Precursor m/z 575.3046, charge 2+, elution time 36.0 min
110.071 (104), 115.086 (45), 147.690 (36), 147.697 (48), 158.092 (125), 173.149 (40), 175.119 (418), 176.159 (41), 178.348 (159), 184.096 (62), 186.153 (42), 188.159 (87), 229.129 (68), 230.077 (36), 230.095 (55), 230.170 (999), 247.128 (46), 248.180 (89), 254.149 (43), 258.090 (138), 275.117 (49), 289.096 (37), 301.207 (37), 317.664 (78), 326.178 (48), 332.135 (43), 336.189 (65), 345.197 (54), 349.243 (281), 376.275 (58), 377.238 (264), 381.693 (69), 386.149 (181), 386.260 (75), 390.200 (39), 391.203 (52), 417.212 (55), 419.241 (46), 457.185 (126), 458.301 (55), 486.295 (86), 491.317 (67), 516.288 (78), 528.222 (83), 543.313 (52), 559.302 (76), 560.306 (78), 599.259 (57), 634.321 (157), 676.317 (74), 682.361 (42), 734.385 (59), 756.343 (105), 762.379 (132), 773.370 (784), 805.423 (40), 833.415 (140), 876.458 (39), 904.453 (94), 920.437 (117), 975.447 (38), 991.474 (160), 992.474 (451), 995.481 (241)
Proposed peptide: (tmt)-FPC(cam)QAAAR
Chance of being right: 99%
Modifications: a TMT 6/10/11-plex tag on the N-terminus and carbamidomethylation on C3
Chemical formula: C47[13C]4H81N14[15N]O13S
Calculated monoisotopic mass: 1148.5964 Da
Precursor mass error: -1.5 ppm
Explained intensity: 56%
Bond coverage: 7 of 7
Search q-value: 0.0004
From protein: Protein FAM83H (FAM83H, Q6ZRV2)
Location: 548-555
Organism: Homo sapiens
Neutral mass: 1148.595 Da
Order not fixed by the main ion series: none
Peaks accounted for:
* 175.12 = y1
* 516.29 = y5
* 676.32 = y6
* 773.37 = y7
* 377.24 = b1
* 634.32 = b3
* 762.38 = b4
* 833.42 = b5
* 904.45 = b6
* 158.09 = y1-NH3
* 229.13 = y2-NH3
* 756.34 = y7-NH3
* 349.24 = a1
* 734.39 = a4
* 805.42 = a5
* 876.46 = a6
* 386.15 = int PC(cam)Q
* 457.19 = int PC(cam)QA
* 528.22 = int PC(cam)QAA
* 599.26 = int PC(cam)QAAA
* 230.17 = tag ion

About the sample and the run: Organisms in this study: Homo sapiens and Mus musculus. Recorded for this sample: material: patient-derived xenograft tumor; clinical group: ER-positive breast cancer; fraction: 05. The peptides come from proteins digested with trypsin. The instrument was LTQ Orbitrap, and the fragmentation method was HCD.